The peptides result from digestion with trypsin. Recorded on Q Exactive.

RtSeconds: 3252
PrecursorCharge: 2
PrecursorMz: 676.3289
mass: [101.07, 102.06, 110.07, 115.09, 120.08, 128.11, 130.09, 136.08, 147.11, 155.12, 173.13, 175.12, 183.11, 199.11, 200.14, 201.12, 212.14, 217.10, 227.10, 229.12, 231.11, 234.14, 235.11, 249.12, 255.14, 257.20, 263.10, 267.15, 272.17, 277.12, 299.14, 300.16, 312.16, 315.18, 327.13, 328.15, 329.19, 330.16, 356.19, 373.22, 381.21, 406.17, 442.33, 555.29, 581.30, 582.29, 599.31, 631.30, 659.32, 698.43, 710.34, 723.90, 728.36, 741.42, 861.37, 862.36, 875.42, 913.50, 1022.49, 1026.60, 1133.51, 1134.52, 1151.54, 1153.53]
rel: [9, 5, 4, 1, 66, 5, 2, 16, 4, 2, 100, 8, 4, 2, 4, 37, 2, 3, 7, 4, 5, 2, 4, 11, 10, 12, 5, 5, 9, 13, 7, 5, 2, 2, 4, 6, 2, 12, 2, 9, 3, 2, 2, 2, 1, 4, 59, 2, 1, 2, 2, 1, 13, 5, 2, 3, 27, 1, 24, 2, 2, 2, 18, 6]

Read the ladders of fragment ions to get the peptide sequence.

At charge 2+, a precursor m/z of 676.3289 gives a neutral mass of 1350.643 Da.

y series, read from the C-terminus, beginning at water plus a proton (19.018):
y1 175.12: +156.10 = R
y2 272.17: +97.05 = P
y3 373.22: +101.05 = T
y5 599.31: +226.09 = tentatively E + P, order unknown
y6 728.36: +129.05 = E
y7 875.42: +147.06 = F
y8 1022.49: +147.07 = F
y9 1151.54: +129.05 = E
What is left from the last y ion to MH+: 200.11 = tentatively L/I + S, or T + V, order unknown

b ladder (N-terminus first), start = proton (1.007):
b2 201.12: +200.11 = tentatively L/I + S, or T + V, order unknown
b3 330.16: +129.04 = E

What the steps support is (200.11 Da)EFFE(226.09 Da)TPR; they leave the rest open.

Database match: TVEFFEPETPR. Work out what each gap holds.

200.11 Da is TV, whose residues add up to 200.116.
226.09 Da is PE, whose residues add up to 226.095.
Whole peptide: calculated 1350.646 Da, measured 1350.643.

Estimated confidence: confident, 99%
Fragment assignments: a2 at 173.13; imm. F at 120.08; y5 at 599.31; b2 at 201.12; y7 at 875.42; y8 at 1022.49; y9 at 1151.54; y6 at 728.36; internal-EF at 277.12; b3 at 330.16; internal-EF-CO at 249.12; y2-NH3 at 255.14; y3 at 373.22; y2 at 272.17; y1 at 175.12; internal-EP at 227.10; internal-PET at 328.15; imm. E at 102.06; y5²⁺ at 300.16; b2-H2O at 183.11; y5-NH3 at 582.29; internal-VE at 229.12; y9-NH3 at 1134.52; y6-H2O at 710.34; y3-NH3 at 356.19; y9-H2O at 1133.51; internal-TP at 199.11; b3-H2O at 312.16; y5-H2O at 581.30